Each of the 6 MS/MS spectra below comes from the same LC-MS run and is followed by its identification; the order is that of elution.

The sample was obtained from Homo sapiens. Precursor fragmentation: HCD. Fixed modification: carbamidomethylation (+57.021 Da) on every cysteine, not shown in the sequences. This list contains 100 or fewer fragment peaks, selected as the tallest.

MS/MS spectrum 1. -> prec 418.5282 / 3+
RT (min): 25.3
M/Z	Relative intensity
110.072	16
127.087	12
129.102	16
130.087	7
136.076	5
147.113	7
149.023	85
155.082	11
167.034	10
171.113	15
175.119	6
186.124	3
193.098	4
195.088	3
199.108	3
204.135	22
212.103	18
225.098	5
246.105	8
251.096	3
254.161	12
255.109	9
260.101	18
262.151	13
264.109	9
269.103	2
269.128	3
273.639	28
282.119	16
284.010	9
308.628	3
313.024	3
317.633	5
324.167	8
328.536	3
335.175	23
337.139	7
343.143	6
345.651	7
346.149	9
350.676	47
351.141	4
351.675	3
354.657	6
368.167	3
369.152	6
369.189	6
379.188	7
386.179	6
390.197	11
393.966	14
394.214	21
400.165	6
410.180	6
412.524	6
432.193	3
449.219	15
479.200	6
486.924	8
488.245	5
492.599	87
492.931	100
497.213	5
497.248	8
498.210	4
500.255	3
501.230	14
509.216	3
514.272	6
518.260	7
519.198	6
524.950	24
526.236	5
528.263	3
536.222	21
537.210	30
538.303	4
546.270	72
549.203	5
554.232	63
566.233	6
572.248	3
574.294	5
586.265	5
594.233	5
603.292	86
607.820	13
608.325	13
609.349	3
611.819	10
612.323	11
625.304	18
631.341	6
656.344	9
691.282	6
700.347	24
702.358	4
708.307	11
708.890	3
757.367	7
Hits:
- SGHSQGPGPNMGK (99%)
Mass error: +0.7 ppm
Intensity explained: 49%
Organism: Homo sapiens
Identified fragments: y6 = 603.292; y5 = 546.270; b6 = 554.232; y7 2+ = 350.676; b6-NH3 = 537.210; y5 2+ = 273.639; y7 = 700.347; y3 = 335.175; y2 = 204.135; b6-H2O = 536.222; internal PN = 212.103; y1-H2O = 129.102; b3 = 282.119; immonium H = 110.072; y4 = 449.219; internal GP-CO = 127.087; b8 = 708.307; internal GP = 155.082; b3-H2O = 264.109; y1 = 147.113; b8-H2O 2+ = 345.651; y1-NH3 = 130.087; y8 2+ = 379.188; y8 = 757.367; internal GHSQ = 410.180; b4 = 369.152; b8-NH3 = 691.282; b8 2+ = 354.657; parent-H2O 3+ = 412.524; internal PNM = 343.143; internal GPNM = 400.165; b5-H2O = 479.200; a6 = 526.236; b7-NH3 2+ = 317.633; b5 = 497.213; internal HS = 225.098; y6-NH3 = 586.265; b4-H2O = 351.141; y2-H2O = 186.124; internal GH = 195.088; y4-NH3 = 432.193; b6-NH3 2+ = 269.103

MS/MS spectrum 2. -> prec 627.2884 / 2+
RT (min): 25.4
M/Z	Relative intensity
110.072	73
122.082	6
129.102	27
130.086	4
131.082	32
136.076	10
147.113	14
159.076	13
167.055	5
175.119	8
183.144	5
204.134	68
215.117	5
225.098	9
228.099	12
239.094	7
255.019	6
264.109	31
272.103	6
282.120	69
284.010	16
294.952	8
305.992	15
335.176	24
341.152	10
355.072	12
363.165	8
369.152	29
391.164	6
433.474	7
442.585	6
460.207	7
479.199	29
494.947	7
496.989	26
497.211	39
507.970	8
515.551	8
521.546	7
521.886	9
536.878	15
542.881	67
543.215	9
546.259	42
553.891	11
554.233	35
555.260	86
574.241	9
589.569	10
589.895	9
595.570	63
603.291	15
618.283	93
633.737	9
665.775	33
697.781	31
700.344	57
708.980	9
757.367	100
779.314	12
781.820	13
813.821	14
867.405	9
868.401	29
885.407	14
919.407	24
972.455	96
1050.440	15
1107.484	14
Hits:
- SGHSQGPGPNMGK (99%)
Mass error: +0.3 ppm
Intensity explained: 63%
Organism: Homo sapiens
Identified fragments: y8 = 757.367; y10 = 972.455; parent-H2O 2+ = 618.283; y11 2+ = 555.260; immonium H = 110.072; b3 = 282.120; y2 = 204.134; y7 = 700.344; y11-H2O 2+ = 546.259; b5 = 497.211; b6 = 554.233; b3-H2O = 264.109; b5-H2O = 479.199; b4 = 369.152; y9-NH3 = 868.401; y1-H2O = 129.102; y3 = 335.176; b10 = 919.407; b11 = 1050.440; y6 = 603.291; b12 = 1107.484; y1 = 147.113; internal HS = 225.098; b10 2+ = 460.207; y1-NH3 = 130.086

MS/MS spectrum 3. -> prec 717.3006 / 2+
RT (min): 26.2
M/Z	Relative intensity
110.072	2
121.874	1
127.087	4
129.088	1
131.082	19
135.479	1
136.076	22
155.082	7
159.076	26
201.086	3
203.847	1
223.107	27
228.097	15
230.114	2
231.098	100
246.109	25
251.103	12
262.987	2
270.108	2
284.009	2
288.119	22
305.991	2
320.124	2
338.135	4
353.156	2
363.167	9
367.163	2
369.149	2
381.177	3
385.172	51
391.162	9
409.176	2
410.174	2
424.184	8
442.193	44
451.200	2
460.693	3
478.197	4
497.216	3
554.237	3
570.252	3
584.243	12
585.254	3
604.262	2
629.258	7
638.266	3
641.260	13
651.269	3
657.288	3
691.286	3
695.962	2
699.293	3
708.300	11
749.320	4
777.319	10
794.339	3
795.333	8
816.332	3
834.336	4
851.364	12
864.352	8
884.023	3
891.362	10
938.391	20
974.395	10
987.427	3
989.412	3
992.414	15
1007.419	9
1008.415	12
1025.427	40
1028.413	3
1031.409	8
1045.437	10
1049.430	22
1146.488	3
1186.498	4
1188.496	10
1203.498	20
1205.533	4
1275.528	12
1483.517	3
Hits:
- SASYSSGHSQGPGPN[Deamidated] (99%)
Mass error: +0.8 ppm
Intensity explained: 83%
Organism: Homo sapiens
Identified fragments: y2 = 231.098; y4 = 385.172; y5 = 442.193; y11 = 1025.427; internal SY-CO = 223.107; b2 = 159.076; b3 = 246.109; y3 = 288.119; immonium Y = 136.076; b11 = 1049.430; b13 = 1203.498; y10 = 938.391; a2 = 131.082; b10 = 992.414; b3-H2O = 228.097; y13 = 1275.528; internal SY = 251.103; y9 = 851.364; y11-NH3 = 1008.415; parent-H2O 2+ = 708.300; y12 = 1188.496; b10-H2O = 974.395; b8 = 777.319; b4-H2O = 391.162; y11-H2O = 1007.419; b9 = 864.352; b11-H2O = 1031.409; internal GP = 155.082; y13-H2O 2+ = 629.258; a8 = 749.320; y9-NH3 = 834.336; b5-H2O = 478.197; internal GP-CO = 127.087; internal SYS = 338.135; y6 = 570.252; y7 = 657.288; y8 = 794.339; y13 2+ = 638.266; b12 = 1146.488; a4 = 381.177; y10-H2O 2+ = 460.693; immonium H = 110.072; internal SYS-H2O = 320.124; y4-H2O = 367.163; b4 = 409.176; internal HSQ = 353.156; internal SSGH = 369.149; y3-H2O = 270.108

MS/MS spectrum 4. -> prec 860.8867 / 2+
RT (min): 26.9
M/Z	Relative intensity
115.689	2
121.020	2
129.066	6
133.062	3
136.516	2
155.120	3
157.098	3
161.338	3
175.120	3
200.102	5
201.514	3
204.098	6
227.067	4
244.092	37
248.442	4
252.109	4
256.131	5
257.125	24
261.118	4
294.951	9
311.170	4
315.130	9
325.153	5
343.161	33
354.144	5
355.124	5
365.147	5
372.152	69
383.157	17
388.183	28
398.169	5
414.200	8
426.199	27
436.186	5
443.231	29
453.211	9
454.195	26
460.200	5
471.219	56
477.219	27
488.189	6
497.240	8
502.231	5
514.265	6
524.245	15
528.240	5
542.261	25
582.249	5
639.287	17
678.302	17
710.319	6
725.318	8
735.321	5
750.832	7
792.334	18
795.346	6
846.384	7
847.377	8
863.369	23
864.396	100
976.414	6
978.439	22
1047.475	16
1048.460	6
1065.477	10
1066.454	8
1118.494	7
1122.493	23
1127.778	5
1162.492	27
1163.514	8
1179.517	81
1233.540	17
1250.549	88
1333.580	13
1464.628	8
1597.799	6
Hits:
- GAQDVAGGSNPGAHNPSAN (99%)
Mass error: +1.6 ppm
Intensity explained: 76%
Organism: Homo sapiens
Identified fragments: y9 = 864.396; y14 = 1250.549; y13 = 1179.517; b4 = 372.152; b5 = 471.219; internal QD = 244.092; internal QDV = 343.161; y4 = 388.183; internal PGAHN = 477.219; y13-NH3 = 1162.492; b5-NH3 = 454.195; b6 = 542.261; b3 = 257.125; y12 = 1122.493; y10 = 978.439; y14-NH3 = 1233.540; y6 = 639.287; y11-H2O = 1047.475; b6-H2O = 524.245; b15 = 1333.580; y11 = 1065.477; internal AQD = 315.130; b5-H2O = 453.211; internal AQDV = 414.200; y9-NH3 = 847.377; y16 = 1464.628; b9-H2O = 725.318; y9-H2O = 846.384; b17-NH3 2+ = 750.832; y11-NH3 = 1048.460; b2 = 129.066; a6 = 514.265; y2 = 204.098; y7 = 710.319; y5 = 502.231; b4-H2O = 354.144; internal PSA = 256.131; internal AQ = 200.102; b4-NH3 = 355.124; b7-NH3 = 582.249; internal HN = 252.109; y1 = 133.062

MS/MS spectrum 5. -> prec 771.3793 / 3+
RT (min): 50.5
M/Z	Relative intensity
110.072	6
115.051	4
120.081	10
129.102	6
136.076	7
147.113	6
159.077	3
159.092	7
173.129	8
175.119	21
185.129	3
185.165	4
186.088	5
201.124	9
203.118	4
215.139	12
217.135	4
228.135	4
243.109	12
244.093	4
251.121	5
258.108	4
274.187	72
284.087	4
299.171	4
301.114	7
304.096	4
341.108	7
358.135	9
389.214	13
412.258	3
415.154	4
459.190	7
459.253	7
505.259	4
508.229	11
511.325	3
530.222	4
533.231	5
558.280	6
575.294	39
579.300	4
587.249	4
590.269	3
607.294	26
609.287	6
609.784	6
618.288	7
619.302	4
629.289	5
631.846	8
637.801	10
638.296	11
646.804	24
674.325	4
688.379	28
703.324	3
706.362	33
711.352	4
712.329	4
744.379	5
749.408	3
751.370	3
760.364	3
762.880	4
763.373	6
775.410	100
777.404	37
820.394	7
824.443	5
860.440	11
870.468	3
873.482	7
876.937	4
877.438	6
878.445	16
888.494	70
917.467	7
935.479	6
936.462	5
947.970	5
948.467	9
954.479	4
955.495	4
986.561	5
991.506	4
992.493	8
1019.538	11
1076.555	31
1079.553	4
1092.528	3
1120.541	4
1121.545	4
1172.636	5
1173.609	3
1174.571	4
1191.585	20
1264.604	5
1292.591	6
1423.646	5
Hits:
- NQQHVVATGGQDGMLSIWDVR via the M+1 peak (90%)
Intensity explained: 74%
Organism: Homo sapiens
Identified fragments: y6 = 775.410; y2 = 274.187; y7 = 888.494; y4 = 575.294; b7 = 777.404; b6 = 706.362; y9 = 1076.555; y5 = 688.379; b5 = 607.294; b13 2+ = 646.804; y1 = 175.119; y10 = 1191.585; b8 = 878.445; y3 = 389.214; b2 = 243.109; y8 = 1019.538; b8-H2O = 860.440; b13-NH3 2+ = 638.296; b4 = 508.229; b13-H2O 2+ = 637.801; internal LS = 201.124; internal GGQD = 358.135; internal LS-CO = 173.129; b10 = 992.493; immonium W = 159.092; internal GQD = 301.114; b9-H2O = 917.467; b12 2+ = 618.288; b12-NH3 2+ = 609.784; immonium H = 110.072; b13 = 1292.591; b12-H2O 2+ = 609.287; b9 = 935.479; a13 = 1264.604; internal GQ = 186.088; b14 = 1423.646; b11 iso1 = 1121.545; b11 = 1120.541; internal QD = 244.093; internal DGM = 304.096; a5 = 579.300; internal GG = 115.051; b14 2+ = 712.329; y10-NH3 = 1174.571; b7-NH3 = 760.364; a7 = 749.408; b5-NH3 = 590.269; internal TG = 159.077; b14-H2O 2+ = 703.324

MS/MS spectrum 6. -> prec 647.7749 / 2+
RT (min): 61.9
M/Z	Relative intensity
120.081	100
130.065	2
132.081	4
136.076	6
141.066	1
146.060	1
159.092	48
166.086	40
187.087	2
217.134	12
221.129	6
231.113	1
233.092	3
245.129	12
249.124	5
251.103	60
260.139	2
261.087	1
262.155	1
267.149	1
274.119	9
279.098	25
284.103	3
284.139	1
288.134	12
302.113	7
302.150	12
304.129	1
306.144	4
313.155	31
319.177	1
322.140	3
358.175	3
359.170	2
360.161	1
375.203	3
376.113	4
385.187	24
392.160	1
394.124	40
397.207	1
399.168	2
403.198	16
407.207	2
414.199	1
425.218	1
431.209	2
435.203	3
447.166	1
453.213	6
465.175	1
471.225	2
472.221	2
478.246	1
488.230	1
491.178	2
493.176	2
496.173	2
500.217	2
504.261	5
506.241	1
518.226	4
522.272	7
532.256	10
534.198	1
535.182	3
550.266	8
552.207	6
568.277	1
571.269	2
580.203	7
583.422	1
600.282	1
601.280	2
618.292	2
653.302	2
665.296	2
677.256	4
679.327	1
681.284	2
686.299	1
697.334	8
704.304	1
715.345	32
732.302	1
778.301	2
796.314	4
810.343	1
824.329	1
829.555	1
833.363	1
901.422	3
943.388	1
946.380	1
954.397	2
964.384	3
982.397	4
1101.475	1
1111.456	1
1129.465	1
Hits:
- DYDWPFGTFF (99%)
Mass error: +0.8 ppm
Intensity explained: 80%
Organism: Homo sapiens
Identified fragments: immonium F = 120.081; a2 = 251.103; immonium W = 159.092; b3 = 394.124; y1 = 166.086; y6 = 715.345; y2 = 313.155; b2 = 279.098; internal PFGT = 403.198; internal FGT-H2O = 288.134; internal PF-CO = 217.134; internal PF = 245.129; internal PFG = 302.150; internal DW-CO = 274.119; y6-H2O = 697.334; internal PFGTF = 550.266; b4 = 580.203; internal DW = 302.113; internal TF-CO = 221.129; y4-H2O = 453.213; a4 = 552.207; immonium Y = 136.076; internal TF = 249.124; b8 = 982.397; internal FGT = 306.144; b5 = 677.256; b3-H2O = 376.113; b8-H2O = 964.384; y7 = 901.422; internal WPF = 431.209; y5 = 618.292; a8 = 954.397; internal DWP = 399.168; y4 = 471.225; internal YDW = 465.175; b9-H2O = 1111.456; b6 = 824.329; b2-H2O = 261.087; b9 = 1129.465; internal TF-H2O = 231.113; internal WP = 284.139; internal WPFG = 488.230; y5-H2O = 600.282; y3 = 414.199